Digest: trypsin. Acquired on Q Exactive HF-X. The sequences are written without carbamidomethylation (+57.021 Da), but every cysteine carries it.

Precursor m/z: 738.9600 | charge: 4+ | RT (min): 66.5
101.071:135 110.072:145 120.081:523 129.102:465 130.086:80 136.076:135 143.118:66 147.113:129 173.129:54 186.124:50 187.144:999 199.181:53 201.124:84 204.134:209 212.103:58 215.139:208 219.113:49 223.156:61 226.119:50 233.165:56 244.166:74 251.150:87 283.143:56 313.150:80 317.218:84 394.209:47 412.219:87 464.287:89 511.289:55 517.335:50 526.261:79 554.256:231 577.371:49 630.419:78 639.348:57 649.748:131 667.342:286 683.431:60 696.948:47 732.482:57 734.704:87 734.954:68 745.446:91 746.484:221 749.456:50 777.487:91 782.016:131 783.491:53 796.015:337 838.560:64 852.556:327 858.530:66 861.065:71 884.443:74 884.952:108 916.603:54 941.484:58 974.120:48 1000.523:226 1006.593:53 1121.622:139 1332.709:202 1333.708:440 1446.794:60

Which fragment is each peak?
147.113 y1 +K, 204.134 y2 +G, 317.218 y3 +L, 464.287 y4 +F, 577.371 y5 +I, 777.487 y7 +SI, 1006.593 y9 +TQ, 1121.622 y10 +D, 696.948 b12++, 746.484 b13++ +V, 796.015 b14++ +V, 852.556 b15++ +L, 916.603 b16++ +K, 974.120 b17++ +D, 649.748 b17+++, 683.431 b18+++ +T, 129.102 y1-H2O, 130.086 y1-NH3, 186.124 y2-H2O, 233.165 b4-NH3++, 199.181 a2, 734.704 precursor-NH3++++, 101.071 Imm-Q, 120.081 Imm-F, 734.954 precursor-NH3++++ iso1

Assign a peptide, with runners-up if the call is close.
IIVRVNRPFLIAVVLKDTQSIIFLGK (secure, 99%)
Apparently also in the isolation window: TLSSELHIPDFDIDLGTVLK/3 at m/z 738.40, with 215.139 b2, 517.335 y5, 630.419 y6, 745.446 y7, 858.530 y8, 1332.709 y12